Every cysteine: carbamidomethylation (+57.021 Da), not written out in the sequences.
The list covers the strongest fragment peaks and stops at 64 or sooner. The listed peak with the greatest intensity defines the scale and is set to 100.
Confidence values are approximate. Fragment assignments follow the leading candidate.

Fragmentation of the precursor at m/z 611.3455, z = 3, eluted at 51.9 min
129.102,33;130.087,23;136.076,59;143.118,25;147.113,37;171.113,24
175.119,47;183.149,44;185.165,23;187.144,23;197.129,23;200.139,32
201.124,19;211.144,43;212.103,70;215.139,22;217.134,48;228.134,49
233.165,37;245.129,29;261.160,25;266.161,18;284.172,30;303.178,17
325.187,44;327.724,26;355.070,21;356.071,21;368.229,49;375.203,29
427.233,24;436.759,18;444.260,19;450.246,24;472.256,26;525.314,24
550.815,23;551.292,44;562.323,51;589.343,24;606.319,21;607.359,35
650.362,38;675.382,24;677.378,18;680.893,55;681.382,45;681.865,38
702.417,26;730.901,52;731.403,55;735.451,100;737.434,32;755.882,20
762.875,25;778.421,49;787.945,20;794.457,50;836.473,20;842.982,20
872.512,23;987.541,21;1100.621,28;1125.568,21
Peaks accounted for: 147.113 (y_1 +K), 284.172 (y_2 +H), 525.314 (y_4 +IQ), 735.451 (y_6 +PL), 368.229 (y_6 2+), 872.512 (y_7 +H), 436.759 (y_7 2+), 987.541 (y_8 +D), 1100.621 (y_9 +L), 550.815 (y_9 2+), 607.359 (y_10 2+ +I), 680.893 (y_11 2+ +F), 737.434 (y_12 2+ +L), 794.457 (y_13 2+ +N), 842.982 (y_14 2+ +P), 562.323 (y_14 3+), 245.129 (b_2 +FP), 472.256 (b_4 +NL), 129.102 (y_1-H2O), 130.087 (y_1-NH3), 266.161 (y_2-H2O), 217.134 (a_2), 444.260 (a_4), 325.187 (internal PNL), 375.203 (internal NLF), 589.343 (internal PLIQH)
Candidate sequences:
* FPNLFILDHPLIQHK (confidence 0.99)
Modified residues: none | Formula: C89H134N22O20 | Monoisotopic mass: 1831.0145 Da | Mass error: +0.1 ppm | Explained intensity: 42% | Protein match: Uracil phosphoribosyltransferase (upp, Q0KD57) | Protein positions: 7-21 | Neutral mass: 1831.015 Da

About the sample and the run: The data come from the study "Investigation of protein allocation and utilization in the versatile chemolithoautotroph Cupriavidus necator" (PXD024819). Sample species: Cupriavidus necator H16. Recorded for this sample: strain: H16 (DSM 428); genome: GCA_000009285.2; material: whole cells; setting: chemostat steady state; medium: minimal medium, ammonium limitation (fructose carbon source); dilution rate: 0.20 per hour. Cleavage enzyme: trypsin. Fragmentation by HCD; spectra measured on Q Exactive HF.